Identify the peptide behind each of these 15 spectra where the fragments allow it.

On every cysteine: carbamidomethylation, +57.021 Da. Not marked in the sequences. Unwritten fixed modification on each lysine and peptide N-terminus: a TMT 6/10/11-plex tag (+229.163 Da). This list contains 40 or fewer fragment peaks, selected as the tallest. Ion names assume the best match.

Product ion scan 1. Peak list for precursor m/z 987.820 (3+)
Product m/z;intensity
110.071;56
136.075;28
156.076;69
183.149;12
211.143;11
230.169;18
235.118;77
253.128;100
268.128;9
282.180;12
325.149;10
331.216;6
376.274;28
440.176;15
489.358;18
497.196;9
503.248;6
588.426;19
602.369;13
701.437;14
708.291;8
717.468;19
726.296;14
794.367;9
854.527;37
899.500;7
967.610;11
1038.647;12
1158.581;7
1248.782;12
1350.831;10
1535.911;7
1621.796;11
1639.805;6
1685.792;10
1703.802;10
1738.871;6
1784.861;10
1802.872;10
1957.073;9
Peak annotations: 156.08 (y1), 253.13 (y2), 331.22 (b1), 602.37 (b4), 701.44 (b5), 1703.80 (b15), 1802.87 (b16), 235.12 (y2-H2O), 899.50 (b7-CH4SO), 1158.58 (b10-CH4SO), 1639.81 (b15-CH4SO), 1685.79 (b15-H2O), 1738.87 (b16-CH4SO), 1784.86 (b16-H2O), 183.15 (int. PI-CO), 211.14 (int. PI), 282.18 (int. ALP), 503.25 (int. PIYE), 110.07 (imm(H)), 136.08 (imm(Y)), 230.17 (whole tag)
Best hit: TTGIVM(+15.99)DSGDGVSHTVPIYEGYALPH
How sure: highly likely, 85%

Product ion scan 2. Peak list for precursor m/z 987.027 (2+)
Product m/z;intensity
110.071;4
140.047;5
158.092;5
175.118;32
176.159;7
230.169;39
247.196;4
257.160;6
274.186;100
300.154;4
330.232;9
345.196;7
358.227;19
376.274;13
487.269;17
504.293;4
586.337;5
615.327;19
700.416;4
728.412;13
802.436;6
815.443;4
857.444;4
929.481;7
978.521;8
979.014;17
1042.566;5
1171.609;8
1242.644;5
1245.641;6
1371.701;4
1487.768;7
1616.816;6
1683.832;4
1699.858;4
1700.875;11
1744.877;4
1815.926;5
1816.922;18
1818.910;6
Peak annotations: 175.12 (y1), 274.19 (y2), 802.44 (y7), 1245.64 (y11), 358.23 (b1), 487.27 (b2), 615.33 (b3), 728.41 (b4), 815.44 (b5), 929.48 (b6), 1042.57 (b7), 1171.61 (b8), 1242.64 (b9), 1699.86 (b13), 158.09 (y1-NH3), 257.16 (y2-NH3), 330.23 (a1), 700.42 (a4), 230.17 (whole tag)
Best hit: QEQISNLEAQITDVR
How sure: almost certain, 99%

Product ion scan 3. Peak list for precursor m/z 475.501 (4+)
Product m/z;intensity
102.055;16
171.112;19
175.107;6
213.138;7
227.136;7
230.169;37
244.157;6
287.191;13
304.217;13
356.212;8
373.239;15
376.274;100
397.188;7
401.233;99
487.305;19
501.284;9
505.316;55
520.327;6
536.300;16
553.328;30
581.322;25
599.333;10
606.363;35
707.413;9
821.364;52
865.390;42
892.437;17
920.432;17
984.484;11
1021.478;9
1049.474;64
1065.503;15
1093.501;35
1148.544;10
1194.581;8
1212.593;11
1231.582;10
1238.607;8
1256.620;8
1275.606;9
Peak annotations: 376.27 (y1), 505.32 (y2), 606.36 (y3), 707.41 (y4), 287.19 (b1), 401.23 (b2), 599.33 (b4), 865.39 (b6), 1093.50 (b8), 487.31 (y2-H2O), 244.16 (y2-H2O++), 581.32 (b4-H2O), 1275.61 (b10-H2O), 373.24 (a2), 1065.50 (a8), 102.06 (imm(E)), 230.17 (whole tag)
Best hit: GNPTVEVEVTTEK + a calcium ion in place of two protons (+37.947 Da) (site open)
How sure: highly likely, 90%

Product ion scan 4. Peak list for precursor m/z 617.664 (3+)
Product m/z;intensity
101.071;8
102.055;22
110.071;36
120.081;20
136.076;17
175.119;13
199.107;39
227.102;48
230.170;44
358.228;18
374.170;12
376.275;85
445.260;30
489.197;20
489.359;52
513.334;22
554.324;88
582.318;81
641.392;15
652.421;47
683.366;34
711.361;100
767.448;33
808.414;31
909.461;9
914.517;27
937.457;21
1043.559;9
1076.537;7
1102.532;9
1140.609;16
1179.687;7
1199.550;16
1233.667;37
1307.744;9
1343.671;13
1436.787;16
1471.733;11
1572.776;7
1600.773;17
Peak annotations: 376.28 (y1), 489.36 (y2), 652.42 (y3), 767.45 (y4), 914.52 (y5), 1043.56 (y6), 1140.61 (y7), 358.23 (b1), 445.26 (b2), 582.32 (b3), 711.36 (b4), 808.41 (b5), 937.46 (b6), 1199.55 (b8), 554.32 (a3), 683.37 (a4), 909.46 (a6), 199.11 (int. EP-CO), 227.10 (int. EP), 374.17 (int. PEF), 489.20 (int. PEFD), 101.07 (imm(Q)), 102.06 (imm(E)), 110.07 (imm(H)), 120.08 (imm(F)), 136.08 (imm(Y)), 230.17 (whole tag)
Best hit: QSHEPEFDYLK
How sure: almost certain, 99%

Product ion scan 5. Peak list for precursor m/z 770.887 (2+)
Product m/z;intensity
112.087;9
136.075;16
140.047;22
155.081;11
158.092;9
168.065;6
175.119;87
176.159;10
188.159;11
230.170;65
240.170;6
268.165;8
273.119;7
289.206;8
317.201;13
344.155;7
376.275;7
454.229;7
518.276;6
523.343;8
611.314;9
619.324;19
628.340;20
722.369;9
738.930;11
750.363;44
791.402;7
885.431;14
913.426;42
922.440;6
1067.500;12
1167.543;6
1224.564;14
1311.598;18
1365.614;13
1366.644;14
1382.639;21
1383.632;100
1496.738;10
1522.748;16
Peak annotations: 175.12 (y1), 628.34 (y6), 791.40 (y7), 922.44 (y8), 1167.54 (y11), 1224.56 (y12), 317.20 (b1), 518.28 (b4), 619.32 (b5), 750.36 (b6), 913.43 (b7), 1067.50 (b9), 1366.64 (b12), 158.09 (y1-NH3), 273.12 (y2-NH3), 344.16 (y3-NH3), 611.31 (y6-NH3), 289.21 (a1), 722.37 (a6), 885.43 (a7), 155.08 (int. PG), 268.17 (int. PGI), 454.23 (int. PGIAD), 112.09 (imm(R-NH3)), 136.08 (imm(Y)), 230.17 (whole tag)
Best hit: SGGSTMYPGIADR
How sure: almost certain, 99%

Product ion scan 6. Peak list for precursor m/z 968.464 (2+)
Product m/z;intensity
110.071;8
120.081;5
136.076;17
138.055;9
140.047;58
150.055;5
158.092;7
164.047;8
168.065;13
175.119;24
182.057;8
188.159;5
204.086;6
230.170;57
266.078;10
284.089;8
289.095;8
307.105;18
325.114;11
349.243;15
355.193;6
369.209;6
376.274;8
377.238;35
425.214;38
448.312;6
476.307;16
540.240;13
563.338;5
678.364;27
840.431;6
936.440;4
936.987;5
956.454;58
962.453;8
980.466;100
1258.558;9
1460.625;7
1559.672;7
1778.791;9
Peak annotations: 175.12 (y1), 425.21 (y3), 540.24 (y4), 980.47 (y8), 1258.56 (y10), 1460.63 (y12), 1559.67 (y13), 377.24 (b1), 476.31 (b2), 563.34 (b3), 678.36 (b4), 956.45 (b6), 158.09 (y1-NH3), 962.45 (y8-H2O), 349.24 (a1), 448.31 (a2), 120.08 (imm(F)), 136.08 (imm(Y)), 230.17 (whole tag)
Best hit: FVSDYDPTIEDSYR
How sure: almost certain, 99%

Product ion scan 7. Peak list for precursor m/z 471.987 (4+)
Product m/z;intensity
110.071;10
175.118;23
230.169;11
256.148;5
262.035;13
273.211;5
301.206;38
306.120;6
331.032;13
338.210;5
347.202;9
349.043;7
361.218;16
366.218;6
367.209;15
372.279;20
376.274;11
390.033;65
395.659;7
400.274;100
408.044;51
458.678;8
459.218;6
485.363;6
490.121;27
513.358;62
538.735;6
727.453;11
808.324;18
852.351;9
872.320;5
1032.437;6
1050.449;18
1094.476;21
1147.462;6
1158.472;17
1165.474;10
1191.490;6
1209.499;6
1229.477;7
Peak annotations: 175.12 (y1), 361.22 (y3), 458.68 (y8++), 1158.47 (y10), 301.21 (b1), 400.27 (b2), 513.36 (b3), 727.45 (b5), 273.21 (a1), 372.28 (a2), 485.36 (a3), 230.17 (whole tag)
Best hit: AVLVDLEP(+15.99)GTMDSVR with a calcium ion in place of two protons (+37.947 Da); the site is not settled
How sure: more likely than not, 65%
Runners-up: AVLVDLEPGTM(+15.99)DSVR plus a calcium ion in place of two protons (+37.947 Da), site not determined - less likely, 25%
These differ only in where the modification sits.

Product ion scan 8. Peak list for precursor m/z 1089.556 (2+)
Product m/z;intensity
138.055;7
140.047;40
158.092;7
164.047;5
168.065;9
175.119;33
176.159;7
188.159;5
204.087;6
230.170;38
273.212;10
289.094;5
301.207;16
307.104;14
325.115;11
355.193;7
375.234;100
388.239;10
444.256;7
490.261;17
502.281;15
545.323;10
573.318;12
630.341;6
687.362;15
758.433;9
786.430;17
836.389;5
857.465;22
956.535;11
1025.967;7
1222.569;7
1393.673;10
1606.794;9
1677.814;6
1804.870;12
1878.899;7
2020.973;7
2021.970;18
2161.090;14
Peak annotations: 175.12 (y1), 375.23 (y3), 490.26 (y4), 836.39 (y7), 1222.57 (y11), 301.21 (b1), 388.24 (b2), 502.28 (b3), 573.32 (b4), 630.34 (b5), 687.36 (b6), 786.43 (b7), 857.47 (b8), 956.54 (b9), 158.09 (y1-NH3), 273.21 (a1), 545.32 (a4), 758.43 (a7), 230.17 (whole tag)
Best hit: ASNAGGVAVSGLEMSQN(+0.98)SLR
How sure: almost certain, 99%

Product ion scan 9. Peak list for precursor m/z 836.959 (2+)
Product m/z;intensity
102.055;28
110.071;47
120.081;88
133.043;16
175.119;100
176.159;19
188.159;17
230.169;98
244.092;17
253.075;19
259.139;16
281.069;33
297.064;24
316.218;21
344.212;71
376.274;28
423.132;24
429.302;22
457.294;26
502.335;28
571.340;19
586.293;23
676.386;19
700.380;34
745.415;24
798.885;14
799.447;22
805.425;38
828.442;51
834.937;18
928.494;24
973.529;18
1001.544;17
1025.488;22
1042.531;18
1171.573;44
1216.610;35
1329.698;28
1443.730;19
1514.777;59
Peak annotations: 175.12 (y1), 502.34 (y4), 745.42 (y6), 973.53 (y8), 1216.61 (y10), 1329.70 (y11), 344.21 (b1), 457.29 (b2), 571.34 (b3), 700.38 (b4), 799.45 (b5), 928.49 (b6), 1042.53 (b7), 1171.57 (b8), 259.14 (y2-NH3), 316.22 (a1), 429.30 (a2), 828.44 (precursor-NH3++), 244.09 (int. NE), 102.06 (imm(E)), 230.17 (whole tag)
Best hit: NINEVENQ(+0.98)ILTR
How sure: almost certain, 99%

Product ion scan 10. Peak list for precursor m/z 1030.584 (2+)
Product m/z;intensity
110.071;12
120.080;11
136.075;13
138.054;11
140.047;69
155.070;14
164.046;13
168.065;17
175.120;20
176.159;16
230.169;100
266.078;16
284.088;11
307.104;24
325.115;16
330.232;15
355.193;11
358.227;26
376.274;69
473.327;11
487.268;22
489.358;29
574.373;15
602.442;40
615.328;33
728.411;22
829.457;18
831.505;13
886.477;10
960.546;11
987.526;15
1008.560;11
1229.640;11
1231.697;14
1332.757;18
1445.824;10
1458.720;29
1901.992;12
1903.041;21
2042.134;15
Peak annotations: 376.27 (y1), 489.36 (y2), 602.44 (y3), 831.51 (y5), 960.55 (y6), 1231.70 (y9), 1332.76 (y10), 1445.82 (y11), 358.23 (b1), 487.27 (b2), 615.33 (b3), 728.41 (b4), 829.46 (b5), 886.48 (b6), 987.53 (b7), 1229.64 (b9), 1458.72 (b11), 330.23 (a1), 230.17 (whole tag)
Best hit: QEQLTGTIQ(+0.98)NDILK
How sure: almost certain, 99%

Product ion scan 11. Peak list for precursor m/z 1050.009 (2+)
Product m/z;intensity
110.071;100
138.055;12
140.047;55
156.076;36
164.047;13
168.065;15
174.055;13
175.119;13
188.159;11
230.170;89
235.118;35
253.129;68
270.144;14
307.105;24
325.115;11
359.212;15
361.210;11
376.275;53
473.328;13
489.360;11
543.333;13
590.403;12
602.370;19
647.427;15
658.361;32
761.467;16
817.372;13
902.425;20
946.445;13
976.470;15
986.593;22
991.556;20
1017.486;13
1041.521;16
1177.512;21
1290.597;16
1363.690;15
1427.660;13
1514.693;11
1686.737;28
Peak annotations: 156.08 (y1), 253.13 (y2), 361.21 (b1), 946.45 (b8), 1017.49 (b9), 235.12 (y2-H2O), 110.07 (imm(H)), 230.17 (whole tag)
Best hit: MAEAAGADALELNLSCPH
How sure: more likely than not, 80%

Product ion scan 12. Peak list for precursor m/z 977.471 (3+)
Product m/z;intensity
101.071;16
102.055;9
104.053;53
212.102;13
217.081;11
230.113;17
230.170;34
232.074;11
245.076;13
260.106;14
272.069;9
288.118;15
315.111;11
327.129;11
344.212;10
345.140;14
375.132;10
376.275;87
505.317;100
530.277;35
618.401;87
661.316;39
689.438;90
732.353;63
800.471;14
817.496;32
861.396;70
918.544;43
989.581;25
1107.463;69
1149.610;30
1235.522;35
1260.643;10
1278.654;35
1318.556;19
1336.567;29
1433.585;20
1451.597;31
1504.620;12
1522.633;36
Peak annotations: 376.28 (y1), 505.32 (y2), 618.40 (y3), 689.44 (y4), 817.50 (y5), 918.54 (y6), 989.58 (y7), 1149.61 (y8), 1278.65 (y9), 344.21 (b1), 530.28 (b3), 661.32 (b4), 732.35 (b5), 861.40 (b6), 800.47 (y5-NH3), 1260.64 (y9-H2O), 212.10 (int. QT-H2O), 217.08 (int. TD), 230.11 (int. QT), 232.07 (int. CA), 245.08 (int. ED), 288.12 (int. TDA), 327.13 (int. QTD-H2O), 345.14 (int. QTD), 101.07 (imm(Q)), 102.06 (imm(E)), 104.05 (imm(M)), 230.17 (whole tag)
Best hit: NADMAEDM(+15.99)QTDAIECATQALEK isolated at M+1
How sure: highly likely, 90%

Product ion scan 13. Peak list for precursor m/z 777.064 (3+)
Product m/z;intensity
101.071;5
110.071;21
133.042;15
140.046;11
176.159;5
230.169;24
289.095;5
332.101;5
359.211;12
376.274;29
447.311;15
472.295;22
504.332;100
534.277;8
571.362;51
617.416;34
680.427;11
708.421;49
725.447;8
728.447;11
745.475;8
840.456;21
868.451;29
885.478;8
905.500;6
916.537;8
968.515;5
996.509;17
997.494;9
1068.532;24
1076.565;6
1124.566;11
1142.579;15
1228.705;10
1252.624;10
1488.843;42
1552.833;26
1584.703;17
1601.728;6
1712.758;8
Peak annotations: 376.27 (y1), 447.31 (y2), 504.33 (y3), 617.42 (y4), 745.48 (y5), 916.54 (y7), 1076.57 (y8), 359.21 (b1), 472.30 (b2), 571.36 (b3), 708.42 (b4), 868.45 (b5), 996.51 (b6), 534.28 (b7++), 1124.57 (b8), 1584.70 (b12), 1712.76 (b13), 728.45 (y5-NH3), 680.43 (a4), 840.46 (a5), 968.52 (a6), 289.10 (int. CQ), 332.10 (int. CGN), 101.07 (imm(Q)), 110.07 (imm(H)), 133.04 (imm(C(cam))), 230.17 (whole tag)
Best hit: EIVHCQAGQ(+0.98)CGNQIGAK
How sure: more likely than not, 70%
Runners-up: EIVHCQAGQCGNQIGAK isolated at M+1 - less likely, 10%; EIVHCQAGQCGN(+0.98)QIGAK - less likely, 10%; EIVHCQ(+0.98)AGQCGNQIGAK - less likely, 5%

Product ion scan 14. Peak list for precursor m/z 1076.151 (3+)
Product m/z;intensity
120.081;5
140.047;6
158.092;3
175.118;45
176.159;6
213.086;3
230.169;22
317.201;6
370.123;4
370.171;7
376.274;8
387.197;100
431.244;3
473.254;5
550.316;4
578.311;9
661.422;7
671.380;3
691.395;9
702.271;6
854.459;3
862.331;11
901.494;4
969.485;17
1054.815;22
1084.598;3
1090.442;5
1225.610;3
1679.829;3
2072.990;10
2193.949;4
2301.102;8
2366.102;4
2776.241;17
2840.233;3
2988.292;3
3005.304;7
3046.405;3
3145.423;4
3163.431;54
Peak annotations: 175.12 (y1), 387.20 (y3), 862.33 (y7), 1090.44 (y9), 317.20 (b1), 431.24 (b3), 578.31 (b4), 691.40 (b5), 854.46 (b6), 969.49 (b7), 2840.23 (b21), 158.09 (y1-NH3), 370.17 (y3-NH3), 2193.95 (y17-CH4SO), 2072.99 (b15-CH4SO), 2301.10 (b17-CH4SO), 2776.24 (b21-CH4SO), 550.32 (a4), 1054.82 (precursor-CH4SO+++), 213.09 (int. DP), 120.08 (imm(F)), 230.17 (whole tag)
Best hit: SGGFIYDSATEM(+15.99)CKDIDECADPDR
How sure: highly likely, 90%

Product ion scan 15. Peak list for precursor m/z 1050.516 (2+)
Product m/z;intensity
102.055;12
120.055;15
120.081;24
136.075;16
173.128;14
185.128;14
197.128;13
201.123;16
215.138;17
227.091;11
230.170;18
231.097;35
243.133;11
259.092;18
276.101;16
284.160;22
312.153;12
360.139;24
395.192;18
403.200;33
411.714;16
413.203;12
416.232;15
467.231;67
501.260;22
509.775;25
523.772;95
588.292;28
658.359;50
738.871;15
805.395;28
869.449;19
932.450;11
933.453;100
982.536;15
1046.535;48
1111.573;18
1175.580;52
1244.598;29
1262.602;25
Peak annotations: 416.23 (b2), 658.36 (b4), 805.40 (b5), 933.45 (b6), 1046.54 (b7), 1175.58 (b8), 1262.60 (b9), 869.45 (b6-CH4SO), 982.54 (b7-CH4SO), 1111.57 (b8-CH4SO), 1244.60 (b9-H2O), 360.14 (int. TEE), 102.06 (imm(E)), 136.08 (imm(Y)), 230.17 (whole tag)
Best hit: ADLEM(+15.99)QIESLTEELAY
How sure: highly likely, 90%

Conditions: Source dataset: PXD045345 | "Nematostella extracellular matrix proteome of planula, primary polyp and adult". Origin (species): Nematostella vectensis. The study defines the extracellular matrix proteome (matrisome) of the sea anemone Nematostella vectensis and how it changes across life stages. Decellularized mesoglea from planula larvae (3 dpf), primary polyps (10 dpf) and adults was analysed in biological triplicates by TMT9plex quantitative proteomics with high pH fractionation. The protein sample was treated with trypsin for digestion. The measurements were made on Q Exactive.